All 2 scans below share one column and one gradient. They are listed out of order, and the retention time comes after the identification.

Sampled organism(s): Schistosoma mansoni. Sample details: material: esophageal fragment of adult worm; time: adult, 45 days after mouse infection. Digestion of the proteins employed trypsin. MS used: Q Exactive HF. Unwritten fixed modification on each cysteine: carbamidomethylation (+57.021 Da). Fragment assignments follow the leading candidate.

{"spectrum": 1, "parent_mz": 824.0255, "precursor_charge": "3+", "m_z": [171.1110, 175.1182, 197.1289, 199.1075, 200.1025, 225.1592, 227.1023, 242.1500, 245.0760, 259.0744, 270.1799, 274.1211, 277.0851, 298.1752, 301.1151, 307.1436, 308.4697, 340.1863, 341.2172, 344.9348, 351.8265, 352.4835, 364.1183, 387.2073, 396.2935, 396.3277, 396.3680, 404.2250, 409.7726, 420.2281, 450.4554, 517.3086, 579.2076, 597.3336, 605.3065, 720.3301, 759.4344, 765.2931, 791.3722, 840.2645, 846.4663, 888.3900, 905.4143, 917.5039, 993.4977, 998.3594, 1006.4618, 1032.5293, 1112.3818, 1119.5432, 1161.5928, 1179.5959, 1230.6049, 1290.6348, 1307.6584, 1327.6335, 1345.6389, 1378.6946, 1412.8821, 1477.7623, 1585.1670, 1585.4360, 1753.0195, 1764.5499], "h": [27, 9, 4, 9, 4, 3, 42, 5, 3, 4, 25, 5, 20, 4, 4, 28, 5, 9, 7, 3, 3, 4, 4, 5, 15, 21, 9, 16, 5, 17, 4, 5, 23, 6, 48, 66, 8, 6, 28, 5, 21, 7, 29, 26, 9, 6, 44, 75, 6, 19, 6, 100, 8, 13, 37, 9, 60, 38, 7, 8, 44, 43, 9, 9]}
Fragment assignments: 259.07 is b2-H2O | 277.09 is b2 | 298.18 is SLP internal | 301.12 is NAN[Deamidated] internal | 307.14 is y2 | 340.19 is LPE internal | 364.12 is b3 | 420.23 is y3 | 579.21 is b5 | 605.31 is y5 | 720.33 is y6 | 765.29 is b6 | 791.37 is y7 | 888.39 is y8-NH3 | 905.41 is y8 | 1006.46 is y9 | 1119.54 is y10 | 1327.63 is y12-H2O | 1345.64 is y12
Top hit: M[Oxidation]ESSQWCSLPELTNAN[Deamidated]GQLCK [99%]
Retention time: 61.6 min

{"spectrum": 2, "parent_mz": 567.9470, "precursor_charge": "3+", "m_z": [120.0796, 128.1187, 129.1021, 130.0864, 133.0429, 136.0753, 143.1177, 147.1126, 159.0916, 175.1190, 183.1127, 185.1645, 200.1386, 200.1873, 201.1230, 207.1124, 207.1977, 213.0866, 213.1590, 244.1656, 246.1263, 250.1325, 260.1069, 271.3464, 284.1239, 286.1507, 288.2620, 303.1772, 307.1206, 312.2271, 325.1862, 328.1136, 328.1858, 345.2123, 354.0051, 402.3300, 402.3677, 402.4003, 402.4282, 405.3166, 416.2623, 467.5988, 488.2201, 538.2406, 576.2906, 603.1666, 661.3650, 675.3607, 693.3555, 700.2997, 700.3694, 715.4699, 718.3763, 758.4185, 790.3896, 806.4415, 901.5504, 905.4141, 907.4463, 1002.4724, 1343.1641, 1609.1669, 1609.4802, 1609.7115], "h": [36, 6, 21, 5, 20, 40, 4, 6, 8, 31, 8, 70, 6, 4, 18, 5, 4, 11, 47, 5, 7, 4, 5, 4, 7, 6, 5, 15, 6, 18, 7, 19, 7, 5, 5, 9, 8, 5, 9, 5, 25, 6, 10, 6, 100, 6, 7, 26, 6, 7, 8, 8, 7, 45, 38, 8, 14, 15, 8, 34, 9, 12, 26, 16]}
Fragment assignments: 133.04 is immonium C(cam) | 175.12 is y1 | 185.16 is a2 | 213.09 is PD internal | 213.16 is b2 | 260.11 is VC internal | 286.15 is y2-NH3 | 303.18 is y2 | 312.23 is b3 | 328.11 is PDD internal | 328.19 is VLD internal | 416.26 is y3 | 488.22 is VLDC internal | 576.29 is y4 | 675.36 is y5 | 700.30 is PDDVCI internal | 700.37 is b6 | 790.39 is y6 | 905.41 is y7 | 1002.47 is y8
Top hit: VIVLDCPDDVCIQR [99%]
Retention time: 54.2 min